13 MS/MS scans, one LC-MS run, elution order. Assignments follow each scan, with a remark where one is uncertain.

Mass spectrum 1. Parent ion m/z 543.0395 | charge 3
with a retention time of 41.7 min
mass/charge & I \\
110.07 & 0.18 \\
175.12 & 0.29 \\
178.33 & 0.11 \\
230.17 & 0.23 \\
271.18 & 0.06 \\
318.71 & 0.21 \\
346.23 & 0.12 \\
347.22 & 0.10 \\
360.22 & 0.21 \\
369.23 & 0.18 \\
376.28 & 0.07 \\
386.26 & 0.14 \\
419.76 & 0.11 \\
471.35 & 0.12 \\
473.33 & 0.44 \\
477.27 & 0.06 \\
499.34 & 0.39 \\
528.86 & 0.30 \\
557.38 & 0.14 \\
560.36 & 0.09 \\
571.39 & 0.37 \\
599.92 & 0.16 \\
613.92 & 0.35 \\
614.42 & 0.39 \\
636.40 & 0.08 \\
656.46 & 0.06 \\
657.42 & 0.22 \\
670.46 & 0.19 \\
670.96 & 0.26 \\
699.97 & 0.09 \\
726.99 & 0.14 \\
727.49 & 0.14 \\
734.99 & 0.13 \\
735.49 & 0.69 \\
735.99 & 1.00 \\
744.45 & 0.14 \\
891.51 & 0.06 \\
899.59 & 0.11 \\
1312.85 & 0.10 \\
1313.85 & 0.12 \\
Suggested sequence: K[+229.1629]LIK[+229.1629]DGLIIR (low); [+229.1629]-KLIK[+229.1629]DGLIIR (low)
The doubt is over which residue is modified.
Matched peaks for the first candidate: y1 (175.12) | whole tag (230.17) | y2-17 (271.18) | y8(3+) (386.26) | b2 (471.35) | b5(2+) (528.86) | b6(2+) (557.38) | y5 (571.39) | b7(2+) (613.92) | b7(2+) isotope (614.42) | b8(2+) (670.46) | b8(2+) isotope (670.96)

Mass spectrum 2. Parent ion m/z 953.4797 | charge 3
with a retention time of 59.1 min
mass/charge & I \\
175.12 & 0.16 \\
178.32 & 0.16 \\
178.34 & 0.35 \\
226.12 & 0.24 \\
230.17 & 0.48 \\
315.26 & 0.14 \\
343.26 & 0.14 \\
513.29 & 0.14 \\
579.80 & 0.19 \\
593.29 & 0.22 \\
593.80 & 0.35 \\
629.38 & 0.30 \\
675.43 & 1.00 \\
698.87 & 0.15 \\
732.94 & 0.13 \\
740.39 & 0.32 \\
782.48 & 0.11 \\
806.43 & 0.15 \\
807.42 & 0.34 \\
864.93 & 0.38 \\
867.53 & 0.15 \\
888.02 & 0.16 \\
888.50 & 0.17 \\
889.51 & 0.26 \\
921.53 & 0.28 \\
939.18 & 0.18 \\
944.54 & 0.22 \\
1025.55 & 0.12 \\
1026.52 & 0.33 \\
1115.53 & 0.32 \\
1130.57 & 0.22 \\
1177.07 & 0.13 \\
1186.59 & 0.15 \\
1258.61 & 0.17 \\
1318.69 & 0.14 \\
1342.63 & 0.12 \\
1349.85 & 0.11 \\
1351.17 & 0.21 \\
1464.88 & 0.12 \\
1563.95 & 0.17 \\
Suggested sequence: [+229.1629]-IYGEN[+0.9840]GSK[+229.1629]SMSDVSAEDVQNLR (moderate)
Matched peaks: y1 (175.12) | whole tag (230.17) | a1 (315.26) | b1 (343.26) | y4-17 (513.29) | y5 (629.38) | b5 (807.42) | b12(2+) (864.93) | y17(2+) (1026.52) | b17(2+) (1115.53) | y10 (1130.57) | y20(2+) (1177.07) | y21(2+) (1258.61)

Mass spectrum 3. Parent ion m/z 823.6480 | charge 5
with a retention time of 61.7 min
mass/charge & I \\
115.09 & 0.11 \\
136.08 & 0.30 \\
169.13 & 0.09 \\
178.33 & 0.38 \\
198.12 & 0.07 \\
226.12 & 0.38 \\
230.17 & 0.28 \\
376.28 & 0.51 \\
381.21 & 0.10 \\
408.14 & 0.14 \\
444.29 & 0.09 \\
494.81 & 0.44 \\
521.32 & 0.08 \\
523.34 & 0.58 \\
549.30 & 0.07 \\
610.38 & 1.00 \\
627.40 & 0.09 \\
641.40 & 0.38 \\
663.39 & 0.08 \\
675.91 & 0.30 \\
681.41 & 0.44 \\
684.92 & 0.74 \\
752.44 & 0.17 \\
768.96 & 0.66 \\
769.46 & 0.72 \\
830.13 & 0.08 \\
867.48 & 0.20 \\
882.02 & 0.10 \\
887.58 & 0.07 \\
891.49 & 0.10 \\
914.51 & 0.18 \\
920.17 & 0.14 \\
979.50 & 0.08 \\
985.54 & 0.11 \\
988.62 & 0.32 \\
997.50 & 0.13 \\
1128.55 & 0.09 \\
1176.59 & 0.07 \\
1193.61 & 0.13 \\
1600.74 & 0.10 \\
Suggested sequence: [+229.1629]-AK[+229.1629]TQTPPVSPAPQPTEERLPSSPVYEDAASFK[+229.1629] via the M+1 peak (high)
PTMs: a TMT 6/10/11-plex tag on the N-terminus, a TMT 6/10/11-plex tag on K2 and a TMT 6/10/11-plex tag on K32
Monoisotopic mass: 4112.2039 Da
Residues the ladder does not order: A1-Q4, P6-V8, P10-A11, P12-Q13, P14-S22, P23-V24, Y25-E26
Matched peaks: Y immonium (136.08) | internal-PQ-28 (198.12) | internal-PQ (226.12) | whole tag (230.17) | y1 (376.28) | internal-PPVS (381.21) | internal-YED (408.14) | b4(2+) (444.29) | b5(2+) (494.81) | y2 (523.34) | internal-PPVSPA (549.30) | y3 (610.38) | b8(2+) (641.40) | b9-18(2+) (675.91) | y4 (681.41) | b9(2+) (684.92) | y5 (752.44) | b11(2+) (768.96) | b11(2+) isotope (769.46) | y6 (867.48) | b4 (887.58) | b22(3+) (920.17) | y7-17 (979.50) | b24(3+) (985.54) | b5 (988.62) | y19(2+) (1176.59)

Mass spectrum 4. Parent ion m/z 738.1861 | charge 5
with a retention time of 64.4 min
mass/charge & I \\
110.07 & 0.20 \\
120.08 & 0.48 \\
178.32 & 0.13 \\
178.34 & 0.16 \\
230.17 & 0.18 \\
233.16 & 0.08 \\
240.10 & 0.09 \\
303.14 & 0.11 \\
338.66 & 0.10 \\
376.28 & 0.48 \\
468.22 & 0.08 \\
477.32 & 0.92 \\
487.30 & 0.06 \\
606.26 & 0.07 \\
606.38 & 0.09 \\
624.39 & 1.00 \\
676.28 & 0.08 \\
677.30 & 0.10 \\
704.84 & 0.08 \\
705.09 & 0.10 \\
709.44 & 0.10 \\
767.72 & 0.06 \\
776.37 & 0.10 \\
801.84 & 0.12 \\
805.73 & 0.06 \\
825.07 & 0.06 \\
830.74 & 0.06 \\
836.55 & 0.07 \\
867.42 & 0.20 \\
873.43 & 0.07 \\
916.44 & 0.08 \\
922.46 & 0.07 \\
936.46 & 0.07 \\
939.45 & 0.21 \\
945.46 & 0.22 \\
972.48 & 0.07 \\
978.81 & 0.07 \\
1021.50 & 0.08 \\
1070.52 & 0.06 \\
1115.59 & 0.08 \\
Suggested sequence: QQTQHAVEGDC[+57.0215]DIHVLK[+229.1629]QDGQFSVLFTK[+229.1629] (low)
Matched peaks: H immonium (110.07) | F immonium (120.08) | whole tag (230.17) | b2-17 (240.10) | b5-18(2+) (303.14) | b6-18(2+) (338.66) | y1 (376.28) | b4-18 (468.22) | y2 (477.32) | b5-17 (606.26) | y3-18 (606.38) | y3 (624.39) | b12-18(2+) (676.28) | b6-17 (677.30) | b7-17 (776.37) | b14-17(2+) (801.84) | y5 (836.55)

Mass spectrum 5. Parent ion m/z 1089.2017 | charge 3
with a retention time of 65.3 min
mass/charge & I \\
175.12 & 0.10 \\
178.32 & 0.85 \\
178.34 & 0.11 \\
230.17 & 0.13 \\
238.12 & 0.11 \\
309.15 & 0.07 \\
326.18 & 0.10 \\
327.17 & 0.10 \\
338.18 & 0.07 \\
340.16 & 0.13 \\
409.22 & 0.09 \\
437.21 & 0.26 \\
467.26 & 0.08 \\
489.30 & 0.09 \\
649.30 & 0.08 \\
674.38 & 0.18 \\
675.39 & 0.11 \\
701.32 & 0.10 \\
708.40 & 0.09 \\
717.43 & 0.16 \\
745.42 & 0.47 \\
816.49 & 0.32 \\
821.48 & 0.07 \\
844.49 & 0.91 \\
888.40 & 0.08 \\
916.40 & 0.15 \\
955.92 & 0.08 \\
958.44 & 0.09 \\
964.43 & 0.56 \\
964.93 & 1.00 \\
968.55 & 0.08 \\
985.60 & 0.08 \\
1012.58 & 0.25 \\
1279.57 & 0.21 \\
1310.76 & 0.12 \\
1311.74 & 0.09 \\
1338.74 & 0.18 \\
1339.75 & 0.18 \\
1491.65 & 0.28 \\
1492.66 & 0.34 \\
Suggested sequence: K[+229.1629]MGQAVPAPTGAPPGGQPDYSAAWAEYYR (high)
PTMs: a TMT 6/10/11-plex tag on K1
Monoisotopic mass: 3264.5865 Da
Precursor mass error: -1.0 ppm
Residues the ladder does not order: K1-M2, G3-Q4, P7-A8, P9-A12, P13-Q17, P18-D19, Y20-A22, A23-W24, A25-Y27
Matched peaks: y1 (175.12) | whole tag (230.17) | internal-PPGG (309.15) | internal-APTG (327.17) | y2 (338.18) | internal-PGGQ (340.16) | internal-PPGGQ (437.21) | b2 (489.30) | b4 (674.38) | y5 (701.32) | a5 (717.43) | b5 (745.42) | a6 (816.49) | b6 (844.49) | y17-17(2+) (955.92) | y7 (958.44) | y17(2+) (964.43) | y17(2+) isotope (964.93) | b8 (1012.58) | y10 (1279.57) | b12 (1338.74) | b12 isotope (1339.75) | y12 (1491.65) | y12 isotope (1492.66)

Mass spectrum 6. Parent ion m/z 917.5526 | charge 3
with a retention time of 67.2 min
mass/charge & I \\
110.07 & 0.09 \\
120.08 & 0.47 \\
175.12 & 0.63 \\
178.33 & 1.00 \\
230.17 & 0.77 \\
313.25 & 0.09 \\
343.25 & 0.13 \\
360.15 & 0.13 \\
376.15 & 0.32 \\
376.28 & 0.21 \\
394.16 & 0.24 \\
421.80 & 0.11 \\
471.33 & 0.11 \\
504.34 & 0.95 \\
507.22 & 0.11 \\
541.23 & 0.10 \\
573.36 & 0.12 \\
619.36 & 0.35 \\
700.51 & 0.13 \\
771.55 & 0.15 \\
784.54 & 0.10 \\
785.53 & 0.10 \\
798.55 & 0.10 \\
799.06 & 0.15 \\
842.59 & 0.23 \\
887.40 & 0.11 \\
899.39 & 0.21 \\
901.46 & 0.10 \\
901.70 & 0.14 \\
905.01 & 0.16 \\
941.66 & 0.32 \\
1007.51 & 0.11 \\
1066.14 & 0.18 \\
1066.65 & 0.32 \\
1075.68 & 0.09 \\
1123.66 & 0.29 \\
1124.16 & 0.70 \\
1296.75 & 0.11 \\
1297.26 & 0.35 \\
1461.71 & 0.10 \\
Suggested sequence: [+229.1629]-IK[+229.1629]AAVPSIK[+229.1629]FC[+57.0215]LDN[+0.9840]GAK[+229.1629] via the M+1 peak (high)
PTMs: a TMT 6/10/11-plex tag on the N-terminus, a TMT 6/10/11-plex tag on K2, a TMT 6/10/11-plex tag on K9, carbamidomethylation on C11, deamidation on N14 and a TMT 6/10/11-plex tag on K17
Monoisotopic mass: 2748.6383 Da
Residues the ladder does not order: P6-K9, C11-D13, G15-A16
Matched peaks: F immonium (120.08) | whole tag (230.17) | b1 (343.25) | y1 (376.28) | b4(2+) (421.80) | b5(2+) (471.33) | y3 (504.34) | y4 (619.36) | b2 (700.51) | b3 (771.55) | b9(2+) (798.55) | b4 (842.59) | y12(2+) (905.01) | b5 (941.66) | y7 (1007.51) | b13(2+) (1066.14) | b13(2+) isotope (1066.65) | b14(2+) (1123.66) | b14(2+) isotope (1124.16)

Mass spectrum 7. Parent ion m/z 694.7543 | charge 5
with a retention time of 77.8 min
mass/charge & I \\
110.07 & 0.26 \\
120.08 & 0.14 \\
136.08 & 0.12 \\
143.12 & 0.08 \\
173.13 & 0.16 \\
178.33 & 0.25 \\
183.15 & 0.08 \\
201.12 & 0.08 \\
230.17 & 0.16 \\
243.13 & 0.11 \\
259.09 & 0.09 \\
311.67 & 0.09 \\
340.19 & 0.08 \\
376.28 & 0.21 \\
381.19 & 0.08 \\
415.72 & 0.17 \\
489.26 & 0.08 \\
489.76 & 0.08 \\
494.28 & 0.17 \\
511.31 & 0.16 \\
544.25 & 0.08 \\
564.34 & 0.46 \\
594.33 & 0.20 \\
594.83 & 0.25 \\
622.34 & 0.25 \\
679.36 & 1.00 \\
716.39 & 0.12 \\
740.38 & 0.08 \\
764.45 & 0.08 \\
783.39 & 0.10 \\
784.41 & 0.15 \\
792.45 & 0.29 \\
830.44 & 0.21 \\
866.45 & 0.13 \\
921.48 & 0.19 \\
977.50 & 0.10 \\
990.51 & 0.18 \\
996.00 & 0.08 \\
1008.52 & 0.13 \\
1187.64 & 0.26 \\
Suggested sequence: [+229.1629]-TYQGLESLEEVC[+57.0215]VYHSGVPIFHEGMK[+229.1629] via the M+2 peak (high)
PTMs: a TMT 6/10/11-plex tag on the N-terminus, carbamidomethylation on C12 and a TMT 6/10/11-plex tag on K26
Monoisotopic mass: 3466.7307 Da
Residues the ladder does not order: T1-Y2, L8-Y14, H15-V18, P19-I20, H22-E23, G24-M25
Matched peaks: H immonium (110.07) | F immonium (120.08) | Y immonium (136.08) | internal-SL-28 (173.13) | internal-SL (201.12) | whole tag (230.17) | internal-LE (243.13) | internal-EE (259.09) | y1 (376.28) | internal-HSGV (381.19) | y5(2+) (415.72) | y6(2+) (489.26) | y6(2+) isotope (489.76) | b2 (494.28) | y3 (564.34) | y8(2+) (594.33) | y8(2+) isotope (594.83) | b3 (622.34) | b4 (679.36) | a5 (764.45) | y12(2+) (784.41) | b5 (792.45) | y5 (830.44) | b6 (921.48) | y6 (977.50) | b7-18 (990.51) | b7 (1008.52) | y8 (1187.64)

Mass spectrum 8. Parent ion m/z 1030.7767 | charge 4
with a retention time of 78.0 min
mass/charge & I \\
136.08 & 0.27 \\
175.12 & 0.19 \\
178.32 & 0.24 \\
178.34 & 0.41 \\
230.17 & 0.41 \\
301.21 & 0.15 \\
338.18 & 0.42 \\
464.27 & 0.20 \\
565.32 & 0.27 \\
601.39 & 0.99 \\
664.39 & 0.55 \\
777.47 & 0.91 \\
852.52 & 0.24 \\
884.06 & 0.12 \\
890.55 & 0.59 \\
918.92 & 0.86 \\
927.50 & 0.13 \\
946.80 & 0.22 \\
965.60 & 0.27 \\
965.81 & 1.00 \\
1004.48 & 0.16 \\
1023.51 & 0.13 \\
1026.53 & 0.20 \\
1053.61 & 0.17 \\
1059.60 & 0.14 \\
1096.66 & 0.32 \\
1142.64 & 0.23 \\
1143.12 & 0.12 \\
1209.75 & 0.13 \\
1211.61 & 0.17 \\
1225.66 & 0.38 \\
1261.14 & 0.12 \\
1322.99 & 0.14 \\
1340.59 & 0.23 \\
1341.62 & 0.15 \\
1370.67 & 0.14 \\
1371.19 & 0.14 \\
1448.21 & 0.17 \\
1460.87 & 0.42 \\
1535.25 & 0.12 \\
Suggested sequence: [+229.1629]-AYTVLLYGN[+0.9840]GPGYVLK[+229.1629]DGARPDVTESESGSPEYR (high)
PTMs: a TMT 6/10/11-plex tag on the N-terminus, deamidation on N9 and a TMT 6/10/11-plex tag on K16
Monoisotopic mass: 4119.0843 Da
Precursor mass error: -1.6 ppm
Residues the ladder does not order: G8-N9, G12-Y13, L15-D17, G18-D22, V23-E32
Matched peaks: Y immonium (136.08) | y1 (175.12) | whole tag (230.17) | b1 (301.21) | y2 (338.18) | b2 (464.27) | b3 (565.32) | b4 (664.39) | b5 (777.47) | b6 (890.55) | y17(2+) (918.92) | b22(3+) (927.50) | y24(3+) (946.80) | y25(3+) (965.81) | precursor-17(4+) (1026.53) | b7 (1053.61) | b17(2+) (1142.64) | y20(2+) (1211.61) | b9 (1225.66) | y21(2+) (1261.14) | y12 (1340.59) | y23(2+) (1371.19) | y25(2+) (1448.21)

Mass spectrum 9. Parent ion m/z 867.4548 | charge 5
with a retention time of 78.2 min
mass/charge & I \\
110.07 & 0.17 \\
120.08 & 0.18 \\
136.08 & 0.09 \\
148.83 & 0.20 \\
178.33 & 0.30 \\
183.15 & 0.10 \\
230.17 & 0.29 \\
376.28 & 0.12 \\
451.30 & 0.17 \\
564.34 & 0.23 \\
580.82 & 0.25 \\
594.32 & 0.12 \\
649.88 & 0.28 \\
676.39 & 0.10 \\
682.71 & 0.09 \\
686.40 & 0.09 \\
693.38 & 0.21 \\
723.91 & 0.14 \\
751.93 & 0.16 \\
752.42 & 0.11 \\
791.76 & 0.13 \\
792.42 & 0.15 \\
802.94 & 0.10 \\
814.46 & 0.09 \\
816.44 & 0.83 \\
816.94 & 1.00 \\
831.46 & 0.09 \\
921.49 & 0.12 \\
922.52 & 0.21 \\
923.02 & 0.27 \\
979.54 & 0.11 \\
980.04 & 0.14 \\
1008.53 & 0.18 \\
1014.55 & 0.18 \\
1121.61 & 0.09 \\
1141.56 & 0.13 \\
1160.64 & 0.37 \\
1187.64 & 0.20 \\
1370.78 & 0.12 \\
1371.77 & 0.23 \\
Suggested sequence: [+229.1629]-VGGTK[+229.1629]PAGGDFGEVLNSAAN[+0.9840]ASATTTEPLPEK[+229.1629]TQESL (low); [+229.1629]-VGGTK[+229.1629]PAGGDFGEVLN[+0.9840]SAANASATTTEPLPEK[+229.1629]TQESL (very low); [+229.1629]-VGGTK[+229.1629]PAGGDFGEVLNSAANASATTTEPLPEK[+229.1629]TQESL via the M+1 peak (very low)
The 1 Da shift has two readings: isotope or deamidation.
Matched peaks for the first candidate: F immonium (120.08) | whole tag (230.17) | b5(2+) (451.30) | y8(2+) (580.82) | b10(2+) (649.88) | b12(2+) (751.93) | y12-17(2+) (792.42) | b13(2+) (816.44) | b13(2+) isotope (816.94) | b15(2+) (922.52) | b15(2+) isotope (923.02) | b16(2+) (979.54) | b16(2+) isotope (980.04) | b17-17(2+) (1014.55) | y8 (1160.64) | y10 (1370.78)

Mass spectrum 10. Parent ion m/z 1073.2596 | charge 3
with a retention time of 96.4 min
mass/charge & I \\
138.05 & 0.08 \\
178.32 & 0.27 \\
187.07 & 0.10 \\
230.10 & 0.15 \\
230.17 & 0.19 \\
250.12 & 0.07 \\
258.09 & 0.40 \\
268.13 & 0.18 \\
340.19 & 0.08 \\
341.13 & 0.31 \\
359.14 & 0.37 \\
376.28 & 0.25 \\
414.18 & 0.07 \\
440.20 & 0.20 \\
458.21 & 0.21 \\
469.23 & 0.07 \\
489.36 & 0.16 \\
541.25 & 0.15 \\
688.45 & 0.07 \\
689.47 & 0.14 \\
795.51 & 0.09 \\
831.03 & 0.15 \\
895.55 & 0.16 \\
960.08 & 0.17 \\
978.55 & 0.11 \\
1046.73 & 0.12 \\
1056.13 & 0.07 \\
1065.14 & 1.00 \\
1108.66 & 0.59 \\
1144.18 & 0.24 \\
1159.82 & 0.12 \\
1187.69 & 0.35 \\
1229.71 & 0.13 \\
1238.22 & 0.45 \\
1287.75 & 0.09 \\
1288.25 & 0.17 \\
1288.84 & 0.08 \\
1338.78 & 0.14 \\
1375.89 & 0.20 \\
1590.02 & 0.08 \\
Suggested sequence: GEVPC[+57.0215]TVTSASPLEEATLSELK[+229.1629]TVLK[+229.1629] (very high)
PTMs: carbamidomethylation on C5, a TMT 6/10/11-plex tag on K22 and a TMT 6/10/11-plex tag on K26
Monoisotopic mass: 3216.7569 Da
Precursor mass error: +0.0 ppm
Residues the ladder does not order: G1-E2, V3-T6, P12-L13, T17-L18, S19-E20, T23-V24
Matched peaks: b2 (187.07) | internal-PC[+57.0215]-28 (230.10) | whole tag (230.17) | internal-PC[+57.0215] (258.09) | b3-18 (268.13) | internal-PLE (340.19) | internal-PC[+57.0215]T-18 (341.13) | internal-PC[+57.0215]T (359.14) | y1 (376.28) | internal-VPC[+57.0215]T (458.21) | internal-PLEE (469.23) | y2 (489.36) | y8(2+) (688.45) | y4 (689.47) | y10(2+) (795.51) | y11(2+) (831.03) | y12(2+) (895.55) | y13(2+) (960.08) | y5 (1046.73) | y15-18(2+) (1056.13) | y15(2+) (1065.14) | y16(2+) (1108.66) | y17(2+) (1144.18) | y6 (1159.82) | y18(2+) (1187.69) | y19-17(2+) (1229.71) | y19(2+) (1238.22) | y20(2+) (1287.75) | y20(2+) isotope (1288.25) | y8 (1375.89) | y10 (1590.02)

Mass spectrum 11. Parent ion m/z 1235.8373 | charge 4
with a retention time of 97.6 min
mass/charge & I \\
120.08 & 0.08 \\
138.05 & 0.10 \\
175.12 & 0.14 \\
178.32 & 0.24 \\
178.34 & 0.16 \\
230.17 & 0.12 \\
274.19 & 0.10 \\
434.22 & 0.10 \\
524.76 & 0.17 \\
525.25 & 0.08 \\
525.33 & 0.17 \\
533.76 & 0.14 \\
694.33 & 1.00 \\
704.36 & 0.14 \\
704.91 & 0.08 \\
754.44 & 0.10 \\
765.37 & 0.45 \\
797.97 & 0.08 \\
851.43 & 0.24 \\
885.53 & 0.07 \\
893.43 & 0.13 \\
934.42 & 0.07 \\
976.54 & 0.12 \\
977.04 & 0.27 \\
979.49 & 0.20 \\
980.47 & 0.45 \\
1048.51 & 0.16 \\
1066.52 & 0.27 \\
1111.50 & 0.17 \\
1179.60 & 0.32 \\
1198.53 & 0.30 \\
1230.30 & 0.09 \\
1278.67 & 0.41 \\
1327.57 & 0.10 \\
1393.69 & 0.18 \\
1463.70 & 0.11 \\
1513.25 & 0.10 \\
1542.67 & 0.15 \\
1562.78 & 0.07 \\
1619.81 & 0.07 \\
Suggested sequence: [+229.1629]-LC[+57.0215]GSGFQSIVN[+0.9840]GC[+57.0215]QEIC[+57.0215]VK[+229.1629]EAEVVLC[+57.0215]GGTESMSQAPYC[+57.0215]VR via the M+1 peak (high)
PTMs: a TMT 6/10/11-plex tag on the N-terminus, carbamidomethylation on C2, deamidation on N11, carbamidomethylation on C13, carbamidomethylation on C17, a TMT 6/10/11-plex tag on K19, carbamidomethylation on C26 and carbamidomethylation on C38
Monoisotopic mass: 4938.3194 Da
Residues the ladder does not order: L1-G5, G12-E22, L25-C26, G27-T29, P36-Y37
Matched peaks: F immonium (120.08) | y1 (175.12) | whole tag (230.17) | y2 (274.19) | y3 (434.22) | y5 (694.33) | b5 (704.36) | y6 (765.37) | b6 (851.43) | y7 (893.43) | b7 (979.49) | y8 (980.47) | b8-18 (1048.51) | b8 (1066.52) | y9 (1111.50) | b9 (1179.60) | y10 (1198.53) | b10 (1278.67) | y11 (1327.57) | b11 (1393.69) | b22(2+) (1463.70) | b23(2+) (1513.25) | y14 (1542.67) | b24(2+) (1562.78)

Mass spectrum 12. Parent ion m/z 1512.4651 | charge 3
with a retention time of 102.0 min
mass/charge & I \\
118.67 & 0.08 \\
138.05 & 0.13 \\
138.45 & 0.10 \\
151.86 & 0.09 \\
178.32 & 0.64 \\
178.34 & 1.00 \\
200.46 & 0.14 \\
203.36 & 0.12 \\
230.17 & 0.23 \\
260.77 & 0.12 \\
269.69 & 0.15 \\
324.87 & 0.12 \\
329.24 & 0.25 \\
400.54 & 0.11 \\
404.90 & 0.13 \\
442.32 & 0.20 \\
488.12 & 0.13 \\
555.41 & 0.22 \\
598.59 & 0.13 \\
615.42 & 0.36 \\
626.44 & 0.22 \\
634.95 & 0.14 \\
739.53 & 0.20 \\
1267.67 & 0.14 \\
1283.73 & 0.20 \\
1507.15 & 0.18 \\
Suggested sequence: [+229.1629]-VLLALFC[+57.0215]HEPC[+57.0215]RPLHQLATDSTFSLDQPGGTLDLTLIR via the M+1 peak (low)
Matched peaks: whole tag (230.17) | b1 (329.24) | b2 (442.32) | b3 (555.41) | y5 (615.42) | b4 (626.44) | b5 (739.53) | y12 (1283.73)

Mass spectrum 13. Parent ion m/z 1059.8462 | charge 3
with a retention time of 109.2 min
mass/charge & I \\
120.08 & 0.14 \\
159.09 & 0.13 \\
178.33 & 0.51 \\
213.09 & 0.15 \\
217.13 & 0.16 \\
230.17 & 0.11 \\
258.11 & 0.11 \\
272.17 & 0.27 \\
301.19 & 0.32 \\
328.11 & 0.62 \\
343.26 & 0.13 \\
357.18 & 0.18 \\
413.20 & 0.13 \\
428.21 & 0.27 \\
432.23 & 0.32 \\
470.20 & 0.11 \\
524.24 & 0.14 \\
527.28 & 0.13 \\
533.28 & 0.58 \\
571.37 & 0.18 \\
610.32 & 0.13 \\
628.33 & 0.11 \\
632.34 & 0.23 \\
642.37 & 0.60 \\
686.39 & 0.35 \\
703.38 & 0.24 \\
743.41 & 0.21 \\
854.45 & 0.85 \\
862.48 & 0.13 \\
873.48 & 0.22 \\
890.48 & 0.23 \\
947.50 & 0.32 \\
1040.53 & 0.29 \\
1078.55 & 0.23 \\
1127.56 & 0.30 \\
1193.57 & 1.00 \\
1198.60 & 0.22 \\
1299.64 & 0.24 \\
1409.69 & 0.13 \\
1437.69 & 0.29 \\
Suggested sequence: [+229.1629]-LLDDGFGMDPFPDDLTASWPDWALPR via the M+1 peak (very high)
PTMs: a TMT 6/10/11-plex tag on the N-terminus
Monoisotopic mass: 3175.5164 Da
Residues the ladder does not order: L2-D3, P10-F11, P12-L15, P20-D21, W22-L24, P25-R26
Matched peaks: F immonium (120.08) | W immonium (159.09) | internal-DP (213.09) | whole tag (230.17) | y2 (272.17) | internal-PDD (328.11) | b1 (343.26) | internal-PDWA (470.20) | b3 (571.37) | y5 (642.37) | b4 (686.39) | b5 (743.41) | y7 (854.45) | b6 (890.48) | b7 (947.50) | y8 (1040.53) | b8 (1078.55) | y9 (1127.56) | b9 (1193.57) | y10 (1198.60) | y11 (1299.64) | a11 (1409.69) | b11 (1437.69)

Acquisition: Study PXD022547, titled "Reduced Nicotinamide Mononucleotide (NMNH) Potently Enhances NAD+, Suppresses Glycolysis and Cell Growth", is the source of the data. The sample comes from Homo sapiens. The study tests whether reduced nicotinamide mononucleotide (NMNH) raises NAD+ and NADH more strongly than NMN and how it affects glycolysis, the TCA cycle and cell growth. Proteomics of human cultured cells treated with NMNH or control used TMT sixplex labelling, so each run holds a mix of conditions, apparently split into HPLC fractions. Recorded for this sample: material: cultured cells. Digestion enzyme: trypsin. Data were collected with HCD fragmentation on Orbitrap Fusion Lumos.